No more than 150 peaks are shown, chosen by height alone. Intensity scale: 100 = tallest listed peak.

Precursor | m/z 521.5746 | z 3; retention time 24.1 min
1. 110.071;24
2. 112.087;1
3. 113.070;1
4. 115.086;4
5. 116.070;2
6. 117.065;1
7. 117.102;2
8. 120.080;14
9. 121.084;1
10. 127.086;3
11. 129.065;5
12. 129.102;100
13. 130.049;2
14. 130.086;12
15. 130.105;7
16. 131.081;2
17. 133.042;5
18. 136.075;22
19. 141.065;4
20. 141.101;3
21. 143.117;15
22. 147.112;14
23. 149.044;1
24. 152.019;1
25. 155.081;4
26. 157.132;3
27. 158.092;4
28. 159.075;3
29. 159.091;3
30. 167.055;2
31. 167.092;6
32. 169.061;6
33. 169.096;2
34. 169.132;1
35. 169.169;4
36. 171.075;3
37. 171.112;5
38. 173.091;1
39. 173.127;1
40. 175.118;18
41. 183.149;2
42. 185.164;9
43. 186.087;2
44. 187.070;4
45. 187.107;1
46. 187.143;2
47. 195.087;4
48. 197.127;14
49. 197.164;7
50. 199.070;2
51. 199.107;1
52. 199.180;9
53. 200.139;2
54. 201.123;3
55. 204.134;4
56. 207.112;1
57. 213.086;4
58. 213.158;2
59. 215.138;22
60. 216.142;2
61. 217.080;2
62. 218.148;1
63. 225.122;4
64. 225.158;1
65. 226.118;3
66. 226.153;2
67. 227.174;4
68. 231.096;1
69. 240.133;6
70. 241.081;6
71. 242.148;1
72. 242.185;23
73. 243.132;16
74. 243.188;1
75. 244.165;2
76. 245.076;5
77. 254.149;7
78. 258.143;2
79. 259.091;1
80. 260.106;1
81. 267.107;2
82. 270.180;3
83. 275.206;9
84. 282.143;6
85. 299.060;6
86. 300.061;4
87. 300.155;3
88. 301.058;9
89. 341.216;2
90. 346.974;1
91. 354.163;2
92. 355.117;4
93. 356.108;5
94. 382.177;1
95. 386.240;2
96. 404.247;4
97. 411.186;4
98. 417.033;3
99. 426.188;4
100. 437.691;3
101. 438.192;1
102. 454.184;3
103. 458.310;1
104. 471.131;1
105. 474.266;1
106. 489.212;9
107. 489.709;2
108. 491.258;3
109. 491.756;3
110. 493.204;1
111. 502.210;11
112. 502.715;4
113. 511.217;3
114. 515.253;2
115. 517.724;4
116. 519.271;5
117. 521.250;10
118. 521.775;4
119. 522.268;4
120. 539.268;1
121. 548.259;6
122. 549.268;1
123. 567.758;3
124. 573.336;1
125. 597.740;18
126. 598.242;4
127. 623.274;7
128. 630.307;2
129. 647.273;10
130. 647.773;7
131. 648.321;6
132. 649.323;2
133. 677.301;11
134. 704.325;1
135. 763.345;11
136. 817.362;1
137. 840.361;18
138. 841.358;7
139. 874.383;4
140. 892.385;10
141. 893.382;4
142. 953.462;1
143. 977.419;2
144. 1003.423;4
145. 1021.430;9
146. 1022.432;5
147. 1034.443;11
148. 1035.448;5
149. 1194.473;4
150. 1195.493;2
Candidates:
1. EGLEIEEDEDEKK - 99%
Chemical formula: C64H103N15O30; Error: +1.6 ppm; Matched intensity: 33%; Organism: Phaeodactylum tricornutum; Measured neutral mass: 1561.702 Da; Residues the ladder does not order: E1-G2
Peaks accounted for:
ion	m/z
y(1) +K	147.112
y(2) +K	275.206
y(3) +E	404.247
y(4) +D	519.271
y(5) +E	648.321
y(6) +D	763.345
y(6)++	382.177
y(7) +E	892.385
y(8) +E	1021.430
y(8)++	511.217
y(9)++ +I	567.758
b(2) +EG	187.070
b(3) +L	300.155
y(1)-H2O	129.102
y(1)-NH3	130.086
y(3)-H2O	386.240
y(5)-H2O	630.307
y(7)-H2O	874.383
y(7)-H2O++	437.691
y(8)-H2O	1003.423
y(8)-H2O++	502.210
y(10)-H2O++	623.274
b(2)-H2O	169.061
b(3)-H2O	282.143
b(4)-H2O	411.186
a(2)	159.075
y(1)-H2O iso1	130.105
y(7)-H2O++ iso1	438.192
y(8)-H2O++ iso1	502.715
y(5) iso1	649.323
y(7) iso1	893.382
y(8) iso1	1022.432

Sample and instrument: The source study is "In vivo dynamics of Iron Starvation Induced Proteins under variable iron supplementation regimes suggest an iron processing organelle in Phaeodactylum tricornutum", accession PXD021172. The sample derives from Phaeodactylum tricornutum. Sample conditions: material: cells. The enzyme used for digestion was trypsin. Source instrument: Q Exactive Plus.